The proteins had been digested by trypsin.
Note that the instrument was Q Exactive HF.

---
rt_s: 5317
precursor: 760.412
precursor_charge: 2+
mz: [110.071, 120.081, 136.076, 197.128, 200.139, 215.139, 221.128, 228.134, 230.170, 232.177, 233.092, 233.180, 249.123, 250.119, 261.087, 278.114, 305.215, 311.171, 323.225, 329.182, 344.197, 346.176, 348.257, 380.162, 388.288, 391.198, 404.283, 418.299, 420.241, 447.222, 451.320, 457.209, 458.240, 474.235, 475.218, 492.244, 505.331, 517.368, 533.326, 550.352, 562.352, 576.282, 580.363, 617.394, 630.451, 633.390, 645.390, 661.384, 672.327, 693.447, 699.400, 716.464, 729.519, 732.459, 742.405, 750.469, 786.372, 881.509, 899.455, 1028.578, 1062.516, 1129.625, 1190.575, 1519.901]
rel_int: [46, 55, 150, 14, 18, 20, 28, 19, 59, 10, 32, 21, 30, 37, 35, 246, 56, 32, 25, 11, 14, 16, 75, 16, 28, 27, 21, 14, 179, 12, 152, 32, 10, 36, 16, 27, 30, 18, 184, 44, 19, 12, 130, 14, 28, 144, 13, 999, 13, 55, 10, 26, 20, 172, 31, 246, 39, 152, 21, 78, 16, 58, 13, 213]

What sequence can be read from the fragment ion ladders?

The neutral mass of the precursor (m/z 760.412, 2+) is 1518.809 Da.

y ladder, starting at 19.018 for water plus a proton, read from the C-terminus:
y1 451.320: +432.302 = K(+304.21)
y2 580.363: +129.043 = E
y3 693.447: +113.084 = L/I
y4 750.469: +57.022 = G
y5 881.509: +131.040 = M
y6 1028.578: +147.069 = F
y7 1129.625: +101.047 = T
The gap from the last y ion to the whole peptide (MH+) is 390.19, which corresponds to a gap of unknown composition

b series (read from the N-terminus; start 1.007, a proton):
b2 278.114: +277.107 = a mass that would fit N + Y
b3 391.198: +113.084 = L/I
b4 492.244: +101.046 = T

Putting the steps together: [277.107]LTFMGLEK(tmtpro). This is not a full sequence. Mass does not tell L from I, so L stands for either.

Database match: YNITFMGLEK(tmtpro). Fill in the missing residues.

277.107 = YN (calculated 277.106)
The peptide's calculated mass is 1518.808 Da.

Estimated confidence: confident, 99%
Peak identities: imm. F = 120.081, imm. Y = 136.076, a2 = 250.119, b2-NH3 = 261.087, b2 = 278.114, tag ion = 305.215, int(NIT-H2O) = 311.171, int(NIT) = 329.182, int(TFM) = 380.162, b3 = 391.198, y1 = 451.320, b4-H2O = 474.235, b4-NH3 = 475.218, b4 = 492.244, y2-H2O = 562.352, y2 = 580.363, y3 = 693.447, y4-H2O = 732.459, y4 = 750.469, y5 = 881.509, y6 = 1028.578, y7 = 1129.625